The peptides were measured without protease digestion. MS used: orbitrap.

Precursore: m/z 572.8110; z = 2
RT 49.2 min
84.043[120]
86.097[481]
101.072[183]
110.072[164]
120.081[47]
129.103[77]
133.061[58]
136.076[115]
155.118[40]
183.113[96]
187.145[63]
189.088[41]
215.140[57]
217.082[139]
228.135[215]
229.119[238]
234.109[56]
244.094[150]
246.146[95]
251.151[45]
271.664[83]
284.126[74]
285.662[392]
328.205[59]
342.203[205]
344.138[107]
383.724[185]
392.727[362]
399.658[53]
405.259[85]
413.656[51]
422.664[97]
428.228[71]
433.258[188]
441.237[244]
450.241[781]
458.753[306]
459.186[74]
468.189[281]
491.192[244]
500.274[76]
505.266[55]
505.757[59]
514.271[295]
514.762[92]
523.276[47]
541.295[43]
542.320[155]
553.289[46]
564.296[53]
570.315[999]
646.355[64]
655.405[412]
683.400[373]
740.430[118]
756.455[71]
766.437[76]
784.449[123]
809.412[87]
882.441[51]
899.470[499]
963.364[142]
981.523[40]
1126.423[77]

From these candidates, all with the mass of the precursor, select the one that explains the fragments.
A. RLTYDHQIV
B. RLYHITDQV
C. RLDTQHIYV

(B)

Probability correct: 99%
Peaks accounted for: 246.146 y2; 433.258 b3; 570.315 b4; 285.662 b4²⁺; 683.400 b5; 342.203 b5²⁺; 784.449 b6; 392.727 b6²⁺; 899.470 b7; 450.241 b7²⁺; 514.271 b8²⁺; 228.135 y2-H2O; 229.119 y2-NH3; 553.289 b4-NH3; 766.437 b6-H2O; 383.724 b6-H2O²⁺; 882.441 b7-NH3; 441.237 b7-H2O²⁺; 505.266 b8-H2O²⁺; 505.757 b8-NH3²⁺; 405.259 a3; 542.320 a4; 655.405 a5; 756.455 a6; 564.296 prec-NH3²⁺; 187.145 int. IT-CO; 189.088 int. TD-CO; 215.140 int. IT; 217.082 int. TD; 244.094 int. DQ; 251.151 int. HI; 86.097 L/I immonium; 101.072 Q immonium; 110.072 H immonium; 136.076 Y immonium